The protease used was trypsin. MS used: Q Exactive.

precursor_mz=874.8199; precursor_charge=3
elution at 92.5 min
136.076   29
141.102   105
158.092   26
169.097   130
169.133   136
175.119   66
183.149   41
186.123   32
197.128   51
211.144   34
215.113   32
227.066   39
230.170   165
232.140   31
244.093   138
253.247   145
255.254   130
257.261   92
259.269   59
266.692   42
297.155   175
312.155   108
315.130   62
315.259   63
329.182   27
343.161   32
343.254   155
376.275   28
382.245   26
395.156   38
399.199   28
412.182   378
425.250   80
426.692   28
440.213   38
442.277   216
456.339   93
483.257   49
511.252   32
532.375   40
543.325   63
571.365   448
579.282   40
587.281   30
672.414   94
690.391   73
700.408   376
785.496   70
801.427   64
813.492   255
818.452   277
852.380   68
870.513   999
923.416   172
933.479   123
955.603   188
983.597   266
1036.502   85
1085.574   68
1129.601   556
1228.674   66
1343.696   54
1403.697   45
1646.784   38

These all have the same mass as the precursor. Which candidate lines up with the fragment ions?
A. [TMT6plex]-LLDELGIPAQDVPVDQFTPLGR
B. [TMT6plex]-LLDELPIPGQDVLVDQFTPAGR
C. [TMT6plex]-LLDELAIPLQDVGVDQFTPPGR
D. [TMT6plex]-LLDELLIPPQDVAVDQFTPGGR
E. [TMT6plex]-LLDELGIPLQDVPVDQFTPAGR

A, namely [TMT6plex]-LLDELGIPAQDVPVDQFTPLGR. b and y ions with a match: 17 for A, 7 for B, 7 for C, 7 for D and 9 for E.

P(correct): 0.99
Peak labels: b6 (870.513), y10 (1129.601), b3 (571.365), internal-PAQD (412.182), b4 (700.408), y7 (818.452), b7 (983.597), b5 (813.492), y4 (442.277), a7 (955.603), internal-PAQ (297.155), whole tag (230.170), b1 (343.254), internal-QD (244.093), internal-VP-CO (169.133), internal-PA (169.097), y8 (933.479), internal-DVP (312.155), internal-PA-CO (141.102), a4 (672.414), b2 (456.339), y4-NH3 (425.250), y6 (690.391), a5 (785.496), y11 (1228.674), y1 (175.119), y7-NH3 (801.427), a1 (315.259), y5 (543.325), internal-AQD (315.130), y12 (1343.696), internal-VP (197.128), internal-IP-CO (183.149), internal-QDVP (440.213), internal-IP (211.144), internal-PAQDV (511.252), internal-QDV (343.161), y2-NH3 (215.113), y2 (232.140), internal-PVDQF (587.281), y1-NH3 (158.092)